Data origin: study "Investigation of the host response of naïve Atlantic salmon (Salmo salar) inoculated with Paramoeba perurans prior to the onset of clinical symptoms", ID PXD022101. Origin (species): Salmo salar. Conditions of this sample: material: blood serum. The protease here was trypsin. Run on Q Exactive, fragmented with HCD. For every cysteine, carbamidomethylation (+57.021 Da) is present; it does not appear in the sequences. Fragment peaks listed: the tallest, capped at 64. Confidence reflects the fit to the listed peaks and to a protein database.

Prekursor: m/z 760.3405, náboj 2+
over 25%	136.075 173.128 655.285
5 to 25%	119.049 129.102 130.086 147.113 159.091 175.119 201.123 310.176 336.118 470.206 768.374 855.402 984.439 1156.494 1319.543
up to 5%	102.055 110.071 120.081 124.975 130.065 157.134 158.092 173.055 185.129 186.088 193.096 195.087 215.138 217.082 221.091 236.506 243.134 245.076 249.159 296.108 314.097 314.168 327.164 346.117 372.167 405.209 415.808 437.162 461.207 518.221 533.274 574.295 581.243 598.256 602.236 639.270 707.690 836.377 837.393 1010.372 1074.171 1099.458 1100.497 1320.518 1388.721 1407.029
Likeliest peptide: SLYGDESIGQCYK
Confidence: secure, 99%
Chemical formula: C65H98N16O24S | Matched intensity: 79% | Observed mass: 1518.666 Da
Matched peaks:
136.08 imm Y
173.13 a2
655.29 y5
201.12 b2
336.12 int(YGD)
470.21 y3
855.40 y7
1156.49 y10
129.10 y1-H2O
130.09 y1-NH3
768.37 y6
147.11 y1
984.44 y8
1319.54 y11
310.18 y2
221.09 int(YG)
346.12 int(GQC)
1099.46 y9
518.22 b5-H2O
217.08 int(ES)
245.08 int(DE)
581.24 y4-NH3
193.10 int(YG-CO)
158.09 int(GQ-CO)
598.26 y4
837.39 y7-H2O
186.09 int(GQ)
102.06 imm E
173.06 int(GD)